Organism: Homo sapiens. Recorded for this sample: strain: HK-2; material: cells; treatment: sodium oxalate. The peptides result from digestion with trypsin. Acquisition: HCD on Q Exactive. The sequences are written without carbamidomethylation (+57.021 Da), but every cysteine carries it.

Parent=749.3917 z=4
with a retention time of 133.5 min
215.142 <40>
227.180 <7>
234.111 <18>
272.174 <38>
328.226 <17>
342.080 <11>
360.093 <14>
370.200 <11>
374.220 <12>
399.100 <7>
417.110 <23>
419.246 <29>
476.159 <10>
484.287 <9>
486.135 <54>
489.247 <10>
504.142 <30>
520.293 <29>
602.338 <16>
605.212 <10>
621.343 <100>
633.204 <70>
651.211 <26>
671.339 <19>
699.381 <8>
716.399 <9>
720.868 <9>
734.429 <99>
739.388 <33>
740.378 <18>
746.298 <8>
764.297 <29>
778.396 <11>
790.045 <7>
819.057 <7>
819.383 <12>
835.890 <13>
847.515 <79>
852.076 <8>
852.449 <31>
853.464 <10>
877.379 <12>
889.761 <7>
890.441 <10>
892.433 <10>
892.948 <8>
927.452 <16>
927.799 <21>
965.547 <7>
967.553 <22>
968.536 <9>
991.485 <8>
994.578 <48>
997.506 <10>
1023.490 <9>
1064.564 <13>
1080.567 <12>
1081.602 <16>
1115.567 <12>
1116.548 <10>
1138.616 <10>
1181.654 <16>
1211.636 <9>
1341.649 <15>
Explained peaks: y3 (374.220), y4 (489.247), y5 (602.338), y6 (739.388), y6++ (370.200), y8 (965.547), y9 (1080.567), y10 (1181.654), y11 (1341.649), y11++ (671.339), y12++ (720.868), y13++ (778.396), y14++ (835.890), y15++ (892.433), y20+++ (790.045), y21+++ (819.057), y22+++ (852.076), y23+++ (889.761), y24+++ (927.452), b2 (215.142), b3 (328.226), b10 (1064.564), b11 (1211.636)
Best match: TLLIVSHDQGFLDDVCTDIIHLDAQR
Chance of being right: 0.99
Calculated monoisotopic mass: 2993.4917 Da
Precursor mass error: +15.4 ppm
Bonds covered: 18 of 25
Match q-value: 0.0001
From protein: ATP-binding cassette sub-family F member 1 (ABCF1, Q8NE71)
Organism: Homo sapiens